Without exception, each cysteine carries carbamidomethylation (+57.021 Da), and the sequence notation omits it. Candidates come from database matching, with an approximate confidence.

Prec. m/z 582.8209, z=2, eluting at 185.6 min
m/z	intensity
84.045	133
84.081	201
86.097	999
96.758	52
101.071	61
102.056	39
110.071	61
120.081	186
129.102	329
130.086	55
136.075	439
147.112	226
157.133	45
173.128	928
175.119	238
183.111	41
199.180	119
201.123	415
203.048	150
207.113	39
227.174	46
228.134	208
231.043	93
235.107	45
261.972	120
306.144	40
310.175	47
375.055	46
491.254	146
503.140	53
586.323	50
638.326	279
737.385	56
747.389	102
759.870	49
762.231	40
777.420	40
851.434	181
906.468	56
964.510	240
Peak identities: 175.119: y(1)+ +R, 491.254: y(5)+, 638.326: y(6)+ +F, 737.385: y(7)+ +V, 851.434: y(8)+ +N, 964.510: y(9)+ +L, 201.123: b(2)+ +TV, 183.111: b(2)-H2O+, 173.128: a(2)+, 228.134: int LN, 306.144: int FGT, 86.097: imm. L/I, 120.081: imm. F
Match: TVLNVFGTASR
Match probability: 99%
Molecular formula: C51H85N15O16
Theoretical neutral mass: 1163.6299 Da
Error: -2.3 ppm
Intensity explained: 59%
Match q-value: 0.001
Neutral mass: 1163.627 Da
Stretches of unproven order: T1-V2, G7-S10

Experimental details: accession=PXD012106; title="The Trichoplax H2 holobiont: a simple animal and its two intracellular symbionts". The origin of the sample is Trichoplax sp. H2. Recorded for this sample: material: whole animals. Enzymatic digestion was performed using trypsin. Precursors were fragmented using HCD; instrument: Q Exactive.